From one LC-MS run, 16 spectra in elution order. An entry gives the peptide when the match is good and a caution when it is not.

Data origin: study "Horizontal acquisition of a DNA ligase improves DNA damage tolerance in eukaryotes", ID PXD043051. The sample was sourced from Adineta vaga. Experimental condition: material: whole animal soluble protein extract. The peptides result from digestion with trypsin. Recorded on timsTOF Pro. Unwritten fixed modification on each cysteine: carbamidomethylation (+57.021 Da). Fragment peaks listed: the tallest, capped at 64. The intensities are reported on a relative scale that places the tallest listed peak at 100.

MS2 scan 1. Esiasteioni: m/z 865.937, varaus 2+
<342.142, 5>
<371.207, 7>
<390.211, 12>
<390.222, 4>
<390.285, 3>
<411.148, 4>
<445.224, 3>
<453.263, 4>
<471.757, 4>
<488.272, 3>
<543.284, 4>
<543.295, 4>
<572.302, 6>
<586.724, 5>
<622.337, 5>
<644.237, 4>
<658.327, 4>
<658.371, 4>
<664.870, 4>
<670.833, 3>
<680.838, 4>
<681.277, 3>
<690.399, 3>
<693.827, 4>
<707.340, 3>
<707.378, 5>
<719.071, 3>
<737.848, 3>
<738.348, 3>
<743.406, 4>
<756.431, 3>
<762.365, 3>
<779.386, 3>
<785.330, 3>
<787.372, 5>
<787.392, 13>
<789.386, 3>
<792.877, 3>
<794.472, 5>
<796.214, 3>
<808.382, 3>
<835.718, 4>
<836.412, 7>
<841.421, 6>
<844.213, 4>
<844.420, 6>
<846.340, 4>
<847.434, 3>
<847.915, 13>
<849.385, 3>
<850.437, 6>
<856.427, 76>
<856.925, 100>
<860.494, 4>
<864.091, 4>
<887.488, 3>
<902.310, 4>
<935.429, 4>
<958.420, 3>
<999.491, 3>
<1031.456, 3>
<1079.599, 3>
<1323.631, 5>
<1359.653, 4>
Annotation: 390.211 y3, 1031.456 y10, 1359.653 y13, 737.848 y14++, 787.372 y15++, 371.207 b3, 543.284 b5, 670.833 b13++, 1323.631 b13-NH3, 856.427 p-H2O++, 856.925 p-NH3++, 738.348 y14++ iso1
Possible sequences: {"RVDTARPSSPSADQSR isolated at M+1": "50%"}

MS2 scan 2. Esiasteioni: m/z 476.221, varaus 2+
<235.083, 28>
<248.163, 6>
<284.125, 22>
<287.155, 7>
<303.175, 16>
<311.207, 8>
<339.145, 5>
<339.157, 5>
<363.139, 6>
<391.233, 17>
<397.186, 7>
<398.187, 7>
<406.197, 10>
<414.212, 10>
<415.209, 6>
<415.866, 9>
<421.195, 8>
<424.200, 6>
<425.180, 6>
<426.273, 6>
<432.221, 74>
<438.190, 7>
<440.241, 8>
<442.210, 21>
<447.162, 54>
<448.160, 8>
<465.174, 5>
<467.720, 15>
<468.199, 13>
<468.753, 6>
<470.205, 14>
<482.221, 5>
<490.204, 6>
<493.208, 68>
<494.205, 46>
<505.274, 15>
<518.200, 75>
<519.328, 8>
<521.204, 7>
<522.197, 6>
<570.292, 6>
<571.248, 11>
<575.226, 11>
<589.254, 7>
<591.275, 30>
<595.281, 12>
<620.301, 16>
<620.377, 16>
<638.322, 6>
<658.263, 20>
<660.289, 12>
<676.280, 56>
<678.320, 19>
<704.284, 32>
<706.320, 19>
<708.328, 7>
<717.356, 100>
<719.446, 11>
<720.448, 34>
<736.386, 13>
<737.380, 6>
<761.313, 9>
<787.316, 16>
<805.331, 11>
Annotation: 248.163 y2, 505.274 y4, 620.301 y5, 717.356 y6, 235.083 b2, 447.162 b4, 518.200 b5, 704.284 b6, 805.331 b7, 787.316 b7-H2O, 490.204 a5, 676.280 a6, 284.125 int. PDA, 470.205 int. PDAW, 571.248 int. PDAWT
Possible sequences: {"D[-18.0106]HPDAWTK": "90%"}
Calculated monoisotopic mass: 950.4246 Da
Share of listed intensity explained: 41%

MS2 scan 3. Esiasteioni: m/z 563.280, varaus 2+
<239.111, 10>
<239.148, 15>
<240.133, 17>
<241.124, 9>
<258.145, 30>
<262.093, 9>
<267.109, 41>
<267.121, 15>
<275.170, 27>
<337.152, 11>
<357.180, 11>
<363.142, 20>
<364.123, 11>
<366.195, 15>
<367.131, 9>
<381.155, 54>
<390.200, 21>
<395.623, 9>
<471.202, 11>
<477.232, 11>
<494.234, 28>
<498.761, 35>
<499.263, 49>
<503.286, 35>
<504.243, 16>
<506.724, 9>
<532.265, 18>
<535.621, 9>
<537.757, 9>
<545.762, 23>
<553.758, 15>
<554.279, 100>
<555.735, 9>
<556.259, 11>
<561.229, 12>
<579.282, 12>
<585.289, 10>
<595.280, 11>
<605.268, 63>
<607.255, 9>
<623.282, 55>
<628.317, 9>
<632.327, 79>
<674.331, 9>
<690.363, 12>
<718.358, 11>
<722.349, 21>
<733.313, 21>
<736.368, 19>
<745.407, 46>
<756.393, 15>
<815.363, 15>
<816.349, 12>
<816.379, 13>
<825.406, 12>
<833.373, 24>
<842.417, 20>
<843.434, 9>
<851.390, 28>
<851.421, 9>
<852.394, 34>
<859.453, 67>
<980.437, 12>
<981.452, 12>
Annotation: no ion series assigned
Possible sequences: no confident match

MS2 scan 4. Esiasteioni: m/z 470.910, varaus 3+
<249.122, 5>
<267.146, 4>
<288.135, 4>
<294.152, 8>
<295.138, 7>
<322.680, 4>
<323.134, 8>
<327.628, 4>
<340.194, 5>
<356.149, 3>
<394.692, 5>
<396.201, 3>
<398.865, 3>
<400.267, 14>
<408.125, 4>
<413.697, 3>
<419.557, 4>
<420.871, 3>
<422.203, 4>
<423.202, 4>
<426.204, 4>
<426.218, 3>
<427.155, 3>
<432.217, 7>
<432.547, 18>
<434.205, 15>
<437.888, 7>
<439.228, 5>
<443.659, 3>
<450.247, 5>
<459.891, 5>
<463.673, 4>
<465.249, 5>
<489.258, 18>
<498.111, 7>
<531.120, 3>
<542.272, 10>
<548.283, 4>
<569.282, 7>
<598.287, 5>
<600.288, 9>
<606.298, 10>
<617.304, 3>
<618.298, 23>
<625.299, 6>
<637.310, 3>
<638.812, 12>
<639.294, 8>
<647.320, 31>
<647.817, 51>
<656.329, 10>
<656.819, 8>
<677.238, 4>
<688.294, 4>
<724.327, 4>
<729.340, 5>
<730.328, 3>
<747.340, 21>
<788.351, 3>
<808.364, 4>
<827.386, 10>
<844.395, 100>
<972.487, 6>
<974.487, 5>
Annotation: 489.258 y3, 618.298 y4, 747.340 y5, 844.395 y6, 972.487 y7, 656.329 y10++, 437.888 y10+++, 439.228 b4, 600.288 y4-H2O, 413.697 y6-H2O++, 647.320 y10-H2O++, 647.817 y10-NH3++, 422.203 b4-NH3
Possible sequences: {"VQT[-18.0106]QKPEEWQR": "85%"}
Calculated monoisotopic mass: 1409.7052 Da
Share of listed intensity explained: 50%

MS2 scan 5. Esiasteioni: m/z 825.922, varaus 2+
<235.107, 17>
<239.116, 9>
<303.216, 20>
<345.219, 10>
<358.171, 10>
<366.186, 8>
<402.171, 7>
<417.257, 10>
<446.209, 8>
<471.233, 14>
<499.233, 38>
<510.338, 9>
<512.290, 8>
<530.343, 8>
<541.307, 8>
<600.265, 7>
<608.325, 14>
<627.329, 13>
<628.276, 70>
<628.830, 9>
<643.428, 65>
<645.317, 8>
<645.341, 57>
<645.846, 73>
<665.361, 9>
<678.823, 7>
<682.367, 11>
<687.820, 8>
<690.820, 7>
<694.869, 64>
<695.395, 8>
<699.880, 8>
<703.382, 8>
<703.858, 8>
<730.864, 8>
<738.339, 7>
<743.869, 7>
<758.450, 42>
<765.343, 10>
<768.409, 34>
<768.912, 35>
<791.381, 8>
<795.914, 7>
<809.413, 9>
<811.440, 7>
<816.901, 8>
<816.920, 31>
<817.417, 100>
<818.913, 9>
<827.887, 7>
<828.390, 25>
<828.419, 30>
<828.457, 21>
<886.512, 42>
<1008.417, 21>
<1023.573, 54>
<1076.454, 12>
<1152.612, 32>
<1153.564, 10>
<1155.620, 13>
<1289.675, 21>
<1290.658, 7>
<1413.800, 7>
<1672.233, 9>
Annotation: no ion series assigned
Possible sequences: unknown

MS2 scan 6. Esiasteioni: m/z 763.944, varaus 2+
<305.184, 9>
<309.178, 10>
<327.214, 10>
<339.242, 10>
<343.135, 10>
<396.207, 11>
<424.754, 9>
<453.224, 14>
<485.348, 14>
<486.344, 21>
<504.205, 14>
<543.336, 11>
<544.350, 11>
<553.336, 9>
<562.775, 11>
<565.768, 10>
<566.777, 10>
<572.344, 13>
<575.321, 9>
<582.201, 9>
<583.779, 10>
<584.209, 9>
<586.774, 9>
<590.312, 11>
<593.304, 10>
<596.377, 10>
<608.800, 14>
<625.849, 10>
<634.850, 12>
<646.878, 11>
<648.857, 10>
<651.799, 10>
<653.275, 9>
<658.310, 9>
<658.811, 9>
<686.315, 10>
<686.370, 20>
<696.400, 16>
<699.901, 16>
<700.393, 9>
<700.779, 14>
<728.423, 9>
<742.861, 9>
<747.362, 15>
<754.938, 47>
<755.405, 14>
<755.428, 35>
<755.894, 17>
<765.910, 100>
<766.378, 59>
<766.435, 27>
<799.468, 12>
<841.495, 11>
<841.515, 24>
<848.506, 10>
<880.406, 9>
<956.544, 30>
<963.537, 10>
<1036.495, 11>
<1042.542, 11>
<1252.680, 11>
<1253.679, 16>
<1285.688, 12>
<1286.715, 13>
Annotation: no ion series assigned
Possible sequences: no peptide assigned

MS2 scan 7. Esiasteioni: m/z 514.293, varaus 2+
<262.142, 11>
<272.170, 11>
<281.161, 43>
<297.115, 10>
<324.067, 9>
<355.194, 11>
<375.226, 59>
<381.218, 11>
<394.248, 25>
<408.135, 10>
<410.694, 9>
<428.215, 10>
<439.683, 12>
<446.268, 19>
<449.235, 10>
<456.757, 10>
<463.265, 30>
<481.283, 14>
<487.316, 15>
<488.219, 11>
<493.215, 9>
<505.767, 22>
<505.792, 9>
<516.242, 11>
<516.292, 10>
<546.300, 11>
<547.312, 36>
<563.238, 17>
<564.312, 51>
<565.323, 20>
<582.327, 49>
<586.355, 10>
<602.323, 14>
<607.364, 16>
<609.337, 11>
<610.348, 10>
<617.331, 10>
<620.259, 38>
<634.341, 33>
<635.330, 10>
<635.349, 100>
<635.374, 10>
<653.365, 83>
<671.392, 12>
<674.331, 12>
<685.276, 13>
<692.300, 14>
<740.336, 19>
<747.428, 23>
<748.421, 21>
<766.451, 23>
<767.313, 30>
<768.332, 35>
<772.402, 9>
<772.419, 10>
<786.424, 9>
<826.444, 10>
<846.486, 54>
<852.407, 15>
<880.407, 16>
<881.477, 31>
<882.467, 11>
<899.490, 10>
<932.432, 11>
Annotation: no ion series assigned
Possible sequences: unknown

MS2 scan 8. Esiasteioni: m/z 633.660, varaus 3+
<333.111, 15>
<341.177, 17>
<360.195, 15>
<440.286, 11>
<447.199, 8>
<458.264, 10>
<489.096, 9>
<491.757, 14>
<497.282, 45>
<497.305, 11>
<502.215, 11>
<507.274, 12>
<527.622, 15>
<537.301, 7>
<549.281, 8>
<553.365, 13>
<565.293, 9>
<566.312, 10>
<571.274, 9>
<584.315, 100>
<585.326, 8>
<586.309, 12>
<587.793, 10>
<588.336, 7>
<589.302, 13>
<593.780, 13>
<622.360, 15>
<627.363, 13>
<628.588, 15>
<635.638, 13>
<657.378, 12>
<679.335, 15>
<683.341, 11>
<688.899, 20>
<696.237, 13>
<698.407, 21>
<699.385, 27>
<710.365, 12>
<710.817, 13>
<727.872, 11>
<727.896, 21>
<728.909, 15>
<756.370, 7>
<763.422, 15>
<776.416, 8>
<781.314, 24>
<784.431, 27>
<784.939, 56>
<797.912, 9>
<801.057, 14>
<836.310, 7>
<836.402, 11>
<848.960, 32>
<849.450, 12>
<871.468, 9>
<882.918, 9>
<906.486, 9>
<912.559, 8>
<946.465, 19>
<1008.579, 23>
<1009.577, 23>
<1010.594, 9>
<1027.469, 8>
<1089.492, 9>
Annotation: no ion series assigned
Possible sequences: none found

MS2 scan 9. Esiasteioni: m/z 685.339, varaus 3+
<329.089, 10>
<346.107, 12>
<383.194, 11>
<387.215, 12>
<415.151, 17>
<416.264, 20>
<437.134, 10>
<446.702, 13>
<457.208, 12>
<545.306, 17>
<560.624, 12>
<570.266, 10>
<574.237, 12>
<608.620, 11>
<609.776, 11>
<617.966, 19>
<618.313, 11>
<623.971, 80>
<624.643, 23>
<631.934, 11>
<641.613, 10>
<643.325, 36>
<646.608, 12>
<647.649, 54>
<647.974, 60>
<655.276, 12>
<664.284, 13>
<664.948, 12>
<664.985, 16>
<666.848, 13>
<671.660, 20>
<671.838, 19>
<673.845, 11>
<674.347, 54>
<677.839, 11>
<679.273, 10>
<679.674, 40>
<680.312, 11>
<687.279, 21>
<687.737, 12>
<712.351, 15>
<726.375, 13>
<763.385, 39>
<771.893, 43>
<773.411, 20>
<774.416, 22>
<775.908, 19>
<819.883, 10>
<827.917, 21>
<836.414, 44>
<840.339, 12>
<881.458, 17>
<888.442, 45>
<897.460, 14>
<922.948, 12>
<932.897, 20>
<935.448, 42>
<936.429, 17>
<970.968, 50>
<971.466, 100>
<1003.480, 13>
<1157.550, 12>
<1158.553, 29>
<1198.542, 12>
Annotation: 416.264 y3, 545.306 y4, 674.347 y5, 773.411 y6, 387.215 y6++, 888.442 y7, 1003.480 y8, 1157.550 y10, 643.325 y11++, 671.838 y12++, 771.893 y14++, 836.414 y15++, 935.448 y17++, 623.971 y17+++, 970.968 y18++, 647.649 y18+++, 383.194 b4, 712.351 b7, 897.460 b9, 819.883 b16++, 570.266 y10-H2O++, 763.385 y14-NH3++, 679.674 p-NH3+++, 971.466 y18++ iso1
Possible sequences: {"IAS[-18.0106]EESLGKGPDDVEELQR": "50%", "IASE[-18.0106]ESLGKGPDDVEELQR": "35%"}
These differ only in where the modification sits.

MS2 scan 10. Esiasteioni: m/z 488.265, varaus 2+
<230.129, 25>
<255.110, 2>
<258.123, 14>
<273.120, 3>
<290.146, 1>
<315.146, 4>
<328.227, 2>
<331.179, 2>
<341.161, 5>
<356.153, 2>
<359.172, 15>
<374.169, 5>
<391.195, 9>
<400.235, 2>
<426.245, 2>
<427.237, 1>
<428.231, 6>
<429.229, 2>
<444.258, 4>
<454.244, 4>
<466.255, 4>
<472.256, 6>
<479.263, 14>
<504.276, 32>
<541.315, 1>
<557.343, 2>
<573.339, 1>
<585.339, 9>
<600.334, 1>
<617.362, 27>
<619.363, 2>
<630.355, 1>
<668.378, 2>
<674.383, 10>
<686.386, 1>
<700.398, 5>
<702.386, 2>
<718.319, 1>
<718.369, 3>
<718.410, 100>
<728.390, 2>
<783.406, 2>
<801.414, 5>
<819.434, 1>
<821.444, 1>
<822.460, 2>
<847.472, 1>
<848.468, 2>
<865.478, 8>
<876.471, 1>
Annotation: no ion series assigned
Possible sequences: none found

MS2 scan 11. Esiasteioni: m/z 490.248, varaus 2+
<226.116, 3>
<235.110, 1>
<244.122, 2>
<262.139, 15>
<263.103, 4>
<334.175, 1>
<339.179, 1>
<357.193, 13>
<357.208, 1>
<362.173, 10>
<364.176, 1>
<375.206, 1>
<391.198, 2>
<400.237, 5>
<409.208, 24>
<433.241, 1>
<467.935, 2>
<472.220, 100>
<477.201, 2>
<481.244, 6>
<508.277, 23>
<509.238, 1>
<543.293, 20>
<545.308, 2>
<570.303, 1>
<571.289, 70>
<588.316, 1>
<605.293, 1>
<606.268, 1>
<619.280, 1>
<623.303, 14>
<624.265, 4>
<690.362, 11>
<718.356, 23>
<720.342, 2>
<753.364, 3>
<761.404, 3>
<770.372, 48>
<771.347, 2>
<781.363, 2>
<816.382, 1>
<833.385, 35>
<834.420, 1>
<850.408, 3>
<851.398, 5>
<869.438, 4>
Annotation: no ion series assigned
Possible sequences: no peptide assigned

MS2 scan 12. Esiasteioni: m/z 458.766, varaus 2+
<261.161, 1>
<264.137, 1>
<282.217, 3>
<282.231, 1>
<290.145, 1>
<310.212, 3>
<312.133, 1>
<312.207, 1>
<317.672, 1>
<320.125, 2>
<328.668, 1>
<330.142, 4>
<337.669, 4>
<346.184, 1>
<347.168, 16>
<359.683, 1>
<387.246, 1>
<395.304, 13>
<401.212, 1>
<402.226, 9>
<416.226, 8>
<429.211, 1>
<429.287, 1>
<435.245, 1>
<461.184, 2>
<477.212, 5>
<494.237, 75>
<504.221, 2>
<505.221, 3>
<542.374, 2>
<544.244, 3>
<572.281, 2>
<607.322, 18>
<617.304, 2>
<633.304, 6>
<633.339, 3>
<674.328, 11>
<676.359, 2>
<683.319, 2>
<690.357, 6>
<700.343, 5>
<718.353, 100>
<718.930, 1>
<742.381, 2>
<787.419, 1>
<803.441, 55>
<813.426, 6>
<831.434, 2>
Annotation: 290.145 y2, 347.168 y3, 494.237 y4, 607.322 y5, 690.357 y6, 803.441 y7, 402.226 y7++, 310.212 b3, 330.142 y3-NH3, 477.212 y4-NH3, 282.217 a3, 261.161 int. LF, 320.125 int. FGD
Possible sequences: {"LLT[-18.0106]LFGDR": "90%"}
Calculated monoisotopic mass: 915.5178 Da
Share of listed intensity explained: 50%

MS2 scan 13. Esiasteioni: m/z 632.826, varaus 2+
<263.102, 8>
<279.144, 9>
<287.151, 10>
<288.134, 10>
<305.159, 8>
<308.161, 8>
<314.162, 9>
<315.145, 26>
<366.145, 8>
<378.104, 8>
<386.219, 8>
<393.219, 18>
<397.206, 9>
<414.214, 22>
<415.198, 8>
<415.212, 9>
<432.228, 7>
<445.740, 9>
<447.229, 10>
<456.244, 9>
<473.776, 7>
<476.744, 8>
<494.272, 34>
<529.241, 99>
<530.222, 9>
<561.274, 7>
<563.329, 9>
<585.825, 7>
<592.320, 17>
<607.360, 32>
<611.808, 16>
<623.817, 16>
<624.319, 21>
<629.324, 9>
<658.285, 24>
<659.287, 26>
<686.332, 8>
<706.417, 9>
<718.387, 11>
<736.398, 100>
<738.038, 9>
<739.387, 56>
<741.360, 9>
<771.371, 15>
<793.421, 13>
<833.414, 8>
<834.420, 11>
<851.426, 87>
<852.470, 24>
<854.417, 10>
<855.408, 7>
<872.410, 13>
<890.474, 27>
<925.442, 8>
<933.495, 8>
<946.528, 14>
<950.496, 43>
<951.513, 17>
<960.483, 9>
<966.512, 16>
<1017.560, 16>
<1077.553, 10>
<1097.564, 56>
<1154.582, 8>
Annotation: no ion series assigned
Possible sequences: unassigned

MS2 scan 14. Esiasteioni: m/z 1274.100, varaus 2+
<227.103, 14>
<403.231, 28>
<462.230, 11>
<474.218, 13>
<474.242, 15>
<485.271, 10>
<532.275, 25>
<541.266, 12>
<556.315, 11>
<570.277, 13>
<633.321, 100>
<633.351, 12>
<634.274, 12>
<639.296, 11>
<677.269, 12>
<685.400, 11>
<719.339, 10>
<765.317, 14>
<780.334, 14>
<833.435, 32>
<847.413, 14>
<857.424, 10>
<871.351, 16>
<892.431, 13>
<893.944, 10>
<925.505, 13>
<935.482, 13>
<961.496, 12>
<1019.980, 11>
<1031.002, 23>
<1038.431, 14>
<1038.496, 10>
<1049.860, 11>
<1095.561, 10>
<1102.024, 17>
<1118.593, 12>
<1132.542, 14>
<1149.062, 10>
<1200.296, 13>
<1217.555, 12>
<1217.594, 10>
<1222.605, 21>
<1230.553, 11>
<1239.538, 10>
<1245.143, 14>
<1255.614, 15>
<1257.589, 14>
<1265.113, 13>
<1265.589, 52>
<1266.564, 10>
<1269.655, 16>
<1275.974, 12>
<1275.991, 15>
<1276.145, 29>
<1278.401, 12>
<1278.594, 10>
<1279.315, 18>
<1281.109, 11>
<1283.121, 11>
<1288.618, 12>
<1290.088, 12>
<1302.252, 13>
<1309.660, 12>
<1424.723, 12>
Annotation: 532.275 y4, 633.321 y5, 833.435 y7, 961.496 y8, 1222.605 y10, 1309.660 y11, 474.242 b4, 634.274 b5, 1038.431 b8, 1149.062 y19-H2O++, 1265.113 p-H2O++, 1265.589 p-NH3++
Possible sequences: {"MTLQCEQFSLSNFQSLTEIDK[+27.9949]": "35%"}

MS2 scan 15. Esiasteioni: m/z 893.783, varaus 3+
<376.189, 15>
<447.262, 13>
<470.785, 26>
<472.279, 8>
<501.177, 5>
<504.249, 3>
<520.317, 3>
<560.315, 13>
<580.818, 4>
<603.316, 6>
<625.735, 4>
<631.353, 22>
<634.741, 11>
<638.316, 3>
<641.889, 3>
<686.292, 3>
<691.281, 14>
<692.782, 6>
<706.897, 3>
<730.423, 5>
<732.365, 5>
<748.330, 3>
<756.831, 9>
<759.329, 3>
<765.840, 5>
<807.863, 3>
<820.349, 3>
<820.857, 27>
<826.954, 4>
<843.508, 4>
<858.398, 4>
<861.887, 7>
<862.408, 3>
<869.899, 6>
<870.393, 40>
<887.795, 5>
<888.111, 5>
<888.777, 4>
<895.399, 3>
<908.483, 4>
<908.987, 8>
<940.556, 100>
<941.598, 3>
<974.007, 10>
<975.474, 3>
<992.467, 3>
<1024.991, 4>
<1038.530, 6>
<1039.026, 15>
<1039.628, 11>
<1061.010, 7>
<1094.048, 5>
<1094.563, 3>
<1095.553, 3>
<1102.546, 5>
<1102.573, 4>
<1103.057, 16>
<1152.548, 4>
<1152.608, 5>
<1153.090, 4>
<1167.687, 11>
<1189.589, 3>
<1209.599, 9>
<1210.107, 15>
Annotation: 472.279 y4, 580.818 y10++, 826.954 y14++, 908.483 y15++, 974.007 y16++, 1038.530 y17++, 1102.546 y18++, 1209.599 y20++, 376.189 b3, 603.316 b5, 732.365 b6, 1210.107 b20++, 1094.048 y18-NH3++, 1095.553 b18-NH3++, 887.795 p-NH3+++, 908.987 y15++ iso1, 1039.026 y17++ iso1, 1103.057 y18++ iso1
Possible sequences: {"LFDVQEMYLEHIQNYGLLPDLK isolated at M+1": "70%", "LFDVQ[+0.9840]EMYLEHIQNYGLLPDLK": "10%", "LFDVQEMYLEHIQN[+0.9840]YGLLPDLK": "5%"}
Either deamidation, or the instrument picked a heavier isotope.

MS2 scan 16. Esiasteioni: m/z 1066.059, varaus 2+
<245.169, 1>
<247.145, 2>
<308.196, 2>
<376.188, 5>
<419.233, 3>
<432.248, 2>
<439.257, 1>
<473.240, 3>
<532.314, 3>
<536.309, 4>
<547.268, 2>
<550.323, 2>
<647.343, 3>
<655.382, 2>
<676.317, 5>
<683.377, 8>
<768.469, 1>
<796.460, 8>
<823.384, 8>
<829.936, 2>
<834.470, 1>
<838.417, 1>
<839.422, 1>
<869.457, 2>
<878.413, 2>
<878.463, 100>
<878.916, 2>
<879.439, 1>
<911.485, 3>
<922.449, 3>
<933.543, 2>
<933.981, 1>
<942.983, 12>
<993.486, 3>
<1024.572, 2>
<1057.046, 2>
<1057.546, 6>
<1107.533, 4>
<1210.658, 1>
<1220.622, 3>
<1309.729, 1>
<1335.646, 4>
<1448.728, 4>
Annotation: no ion series assigned
Possible sequences: no confident match